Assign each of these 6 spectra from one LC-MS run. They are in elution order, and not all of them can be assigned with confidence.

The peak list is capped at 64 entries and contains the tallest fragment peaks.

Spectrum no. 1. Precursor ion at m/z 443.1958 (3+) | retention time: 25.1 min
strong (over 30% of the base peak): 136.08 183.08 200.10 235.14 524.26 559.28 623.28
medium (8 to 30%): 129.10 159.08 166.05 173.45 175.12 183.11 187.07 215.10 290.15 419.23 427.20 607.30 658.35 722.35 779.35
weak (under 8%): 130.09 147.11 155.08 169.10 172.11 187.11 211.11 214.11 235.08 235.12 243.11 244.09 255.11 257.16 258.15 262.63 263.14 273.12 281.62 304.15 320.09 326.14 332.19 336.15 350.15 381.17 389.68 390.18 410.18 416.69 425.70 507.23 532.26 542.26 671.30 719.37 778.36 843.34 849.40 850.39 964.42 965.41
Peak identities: 172.11 -> a2, 175.12 -> y1, 183.08 -> b2-NH3, 200.10 -> b2, 214.11 -> y3^2+, 244.09 -> int. DAG, 262.63 -> y4^2+, 273.12 -> y2-NH3, 290.15 -> y2, 304.15 -> y5-CH4SO^2+, 320.09 -> int. GN(+0.98)M(+15.99), 336.15 -> y5^2+, 350.15 -> int. PHD, 410.18 -> y3-NH3, 427.20 -> y3, 507.23 -> y4-NH3, 524.26 -> y4, 542.26 -> b6, 607.30 -> y5-CH4SO, 671.30 -> y5, 779.35 -> y7-CH4SO, 843.34 -> y7, 850.39 -> y8-CH4SO, 965.41 -> y9-CH4SO
ID: AQVDAGN(+0.98)M(+15.99)PHDR (firm)

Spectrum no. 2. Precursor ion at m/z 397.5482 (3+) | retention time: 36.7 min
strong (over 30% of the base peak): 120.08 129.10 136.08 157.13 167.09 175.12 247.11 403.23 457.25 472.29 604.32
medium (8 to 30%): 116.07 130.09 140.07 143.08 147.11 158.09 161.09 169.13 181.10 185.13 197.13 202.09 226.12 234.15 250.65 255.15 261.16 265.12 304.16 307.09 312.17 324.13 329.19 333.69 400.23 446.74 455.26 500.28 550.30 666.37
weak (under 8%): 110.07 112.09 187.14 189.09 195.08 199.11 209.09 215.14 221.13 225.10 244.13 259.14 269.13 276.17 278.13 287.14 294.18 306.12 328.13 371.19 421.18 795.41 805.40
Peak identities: 110.07 -> imm H, 112.09 -> imm R-NH3, 157.13 -> a2, 158.09 -> y1-NH3, 175.12 -> y1, 185.13 -> b2, 259.14 -> y2-NH3, 276.17 -> y2, 333.69 -> y5^2+, 421.18 -> int. PEH(+57.02), 446.74 -> y7^2+, 455.26 -> y4-NH3, 472.29 -> y4, 666.37 -> y5, 795.41 -> y6
ID: ALNPEH(+57.02)PVTR (good)

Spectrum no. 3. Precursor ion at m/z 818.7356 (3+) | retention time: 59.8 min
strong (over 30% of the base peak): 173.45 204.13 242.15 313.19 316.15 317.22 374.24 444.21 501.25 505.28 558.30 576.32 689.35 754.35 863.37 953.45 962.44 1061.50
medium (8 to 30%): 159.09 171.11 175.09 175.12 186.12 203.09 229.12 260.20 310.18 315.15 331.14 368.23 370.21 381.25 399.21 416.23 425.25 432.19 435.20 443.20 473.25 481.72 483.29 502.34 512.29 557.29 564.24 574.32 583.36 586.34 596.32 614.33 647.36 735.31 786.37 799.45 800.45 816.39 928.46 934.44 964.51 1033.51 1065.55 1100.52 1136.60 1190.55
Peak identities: 260.20 -> y2, 432.19 -> b7^2+, 435.20 -> b3, 481.72 -> b8^2+, 557.29 -> y5-NH3, 564.24 -> b4, 574.32 -> y5, 689.35 -> y6, 735.31 -> b6, 863.37 -> b7, 934.44 -> a8, 962.44 -> b8, 964.51 -> y8, 1033.51 -> a9, 1061.50 -> b9, 1065.55 -> y9, 1136.60 -> y10, 1190.55 -> b10
ID: RYDENGQVVEQATFKN(+0.98)GQEIK (firm)

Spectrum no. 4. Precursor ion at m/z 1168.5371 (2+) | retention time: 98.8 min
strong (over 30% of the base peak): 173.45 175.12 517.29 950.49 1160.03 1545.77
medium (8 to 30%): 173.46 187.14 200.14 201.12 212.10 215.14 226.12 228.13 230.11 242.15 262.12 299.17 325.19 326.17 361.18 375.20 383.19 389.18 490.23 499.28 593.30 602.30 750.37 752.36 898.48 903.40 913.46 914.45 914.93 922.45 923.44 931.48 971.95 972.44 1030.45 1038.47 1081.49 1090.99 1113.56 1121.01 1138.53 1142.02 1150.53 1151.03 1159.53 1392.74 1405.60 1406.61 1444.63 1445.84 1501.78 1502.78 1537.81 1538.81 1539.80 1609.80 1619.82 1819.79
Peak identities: 175.12 -> y1, 375.20 -> b3, 490.23 -> b4, 499.28 -> y4-H2O, 517.29 -> y4, 593.30 -> y9-NH3^2+, 752.36 -> y11^2+, 913.46 -> y7-H2O, 914.45 -> y7-NH3, 914.93 -> y14-H2O^2+, 931.48 -> y7, 972.44 -> y15-H2O^2+, 1038.47 -> y16^2+, 1081.49 -> b17^2+, 1159.53 -> prec-H2O^2+, 1160.03 -> prec-NH3^2+, 1405.60 -> b11, 1406.61 -> b11 M+1, 1819.79 -> b14
ID: LFNDEVN(+0.98)WDRDWLDEGRR (fair)

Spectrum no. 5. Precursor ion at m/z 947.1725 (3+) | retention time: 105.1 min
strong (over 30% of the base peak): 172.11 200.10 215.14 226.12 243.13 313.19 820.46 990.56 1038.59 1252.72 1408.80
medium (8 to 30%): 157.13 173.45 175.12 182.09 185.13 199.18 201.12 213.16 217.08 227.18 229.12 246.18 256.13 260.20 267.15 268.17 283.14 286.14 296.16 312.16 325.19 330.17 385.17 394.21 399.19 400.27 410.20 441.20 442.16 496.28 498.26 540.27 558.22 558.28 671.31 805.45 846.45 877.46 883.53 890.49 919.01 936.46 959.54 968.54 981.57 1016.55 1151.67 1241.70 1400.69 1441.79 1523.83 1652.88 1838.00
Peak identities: 215.14 -> a2, 243.13 -> b2, 268.17 -> int. IGP, 312.16 -> b3-H2O, 330.17 -> b3, 399.19 -> b4-H2O, 400.27 -> y3, 498.26 -> b5-H2O, 981.57 -> y8, 1038.59 -> y9, 1151.67 -> y10, 1252.72 -> y11, 1408.80 -> y13, 1523.83 -> y14, 1652.88 -> y15
ID: IESSVIEESIVEN(+0.98)GVTIGPYAHLRPK as its M+1 isotope (good)

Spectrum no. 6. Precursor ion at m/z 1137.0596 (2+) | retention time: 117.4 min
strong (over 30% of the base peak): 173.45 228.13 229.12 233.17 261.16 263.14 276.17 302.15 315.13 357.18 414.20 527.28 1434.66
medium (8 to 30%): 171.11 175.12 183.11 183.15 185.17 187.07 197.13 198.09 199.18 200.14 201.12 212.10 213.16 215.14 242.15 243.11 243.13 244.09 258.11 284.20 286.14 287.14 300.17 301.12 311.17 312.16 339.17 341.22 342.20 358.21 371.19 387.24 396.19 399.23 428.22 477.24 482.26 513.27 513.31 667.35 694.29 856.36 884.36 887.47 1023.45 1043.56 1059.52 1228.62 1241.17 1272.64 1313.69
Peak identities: 175.12 -> y1, 244.09 -> b2, 276.17 -> y2, 339.17 -> b3-H2O, 357.18 -> b3, 396.19 -> b4-H2O, 414.20 -> b4, 667.35 -> y5, 1272.64 -> y10
ID: Q(+0.98)NIGENTELLTYIDLYDTR as its M+1 isotope (speculative) / QN(+0.98)IGENTELLTYIDLYDTR as its M+1 isotope (speculative)

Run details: The sample was obtained from Fusobacterium nucleatum subsp. nucleatum ATCC 23726. Proteolytic enzyme: trypsin. Mass spectrometer Orbitrap Fusion, fragmentation HCD.